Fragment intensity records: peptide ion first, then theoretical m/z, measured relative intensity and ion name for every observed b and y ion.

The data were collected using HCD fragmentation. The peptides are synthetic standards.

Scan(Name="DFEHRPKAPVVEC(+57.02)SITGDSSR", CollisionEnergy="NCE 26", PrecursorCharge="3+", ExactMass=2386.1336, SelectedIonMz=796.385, m_z=[263.103, 349.183, 455.730, 491.249, 521.231, 529.204, 539.775, 589.309, 622.279, 638.844, 685.305, 703.365, 703.833, 735.363, 739.351, 783.380, 822.395, 826.896, 883.438, 910.453, 929.976, 933.962, 981.490, 982.426, 998.505, 1019.986, 1111.468, 1177.611, 1210.537, 1276.680, 1406.658], h=[174, 409, 139, 242, 479, 104, 201, 616, 967, 963, 433, 952, 284, 518, 94, 433, 892, 378, 282, 134, 114, 173, 482, 1000, 136, 323, 883, 165, 522, 157, 140], assignment=["b2", "y3", "b7²⁺", "b8²⁺", "y5", "b4", "b9²⁺", "b10²⁺", "y6", "b11²⁺", "b5", "b12²⁺", "y13²⁺", "y7", "y14²⁺", "b13²⁺", "y8", "b14²⁺", "b15²⁺", "b7", "y17²⁺", "b16²⁺", "b8", "y9", "y18²⁺", "b18²⁺", "y10", "b10", "y11", "b11", "y13"])

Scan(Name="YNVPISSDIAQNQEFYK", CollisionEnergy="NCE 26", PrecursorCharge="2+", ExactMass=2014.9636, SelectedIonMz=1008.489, m_z=[147.113, 278.114, 310.176, 377.182, 457.245, 474.235, 586.287, 587.319, 674.351, 714.346, 715.333, 761.383, 771.875, 820.402, 828.389, 869.936, 876.410, 956.447, 989.494, 1027.484, 1060.531, 1140.568, 1188.589, 1255.595, 1302.632, 1342.627, 1429.659, 1542.743, 1639.796, 1738.865], h=[41, 1000, 88, 277, 59, 43, 49, 61, 30, 37, 16, 24, 6, 912, 112, 167, 24, 99, 39, 222, 19, 71, 7, 78, 5, 87, 179, 28, 190, 5], assignment=["y1", "b2", "y2", "b3", "y3", "b4", "y4", "b5", "b6", "y5", "y12²⁺", "b7", "y13²⁺", "y14²⁺", "y6", "y15²⁺", "b8", "y7", "b9", "y8", "b10", "y9", "b11", "y10", "b12", "y11", "y12", "y13", "y14", "y15"])

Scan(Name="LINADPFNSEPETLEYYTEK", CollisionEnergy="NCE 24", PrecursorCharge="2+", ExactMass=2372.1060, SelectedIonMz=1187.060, m_z=[147.113, 227.175, 276.155, 341.218, 377.203, 412.255, 527.282, 540.266, 624.335, 703.330, 771.404, 832.372, 885.446, 923.923, 945.456, 972.479, 981.436, 1016.955, 1046.504, 1073.976, 1101.521, 1130.518, 1175.547, 1272.599, 1327.616, 1401.642, 1428.664, 1488.674, 1541.748, 1602.717, 1670.791, 1749.785, 1846.838, 1961.865], h=[37, 153, 50, 247, 200, 145, 733, 198, 25, 216, 118, 187, 116, 783, 74, 97, 126, 48, 96, 181, 249, 33, 19, 1000, 24, 195, 21, 254, 25, 162, 29, 35, 419, 54], assignment=["y1", "b2", "y2", "b3", "y3", "b4", "b5", "y4", "b6", "y5", "b7", "y6", "b8", "y15²⁺", "y7", "b9", "y16²⁺", "y17²⁺", "y8", "y18²⁺", "b10", "y19²⁺", "y9", "y10", "b12", "y11", "b13", "y12", "b14", "y13", "b15", "y14", "y15", "y16"])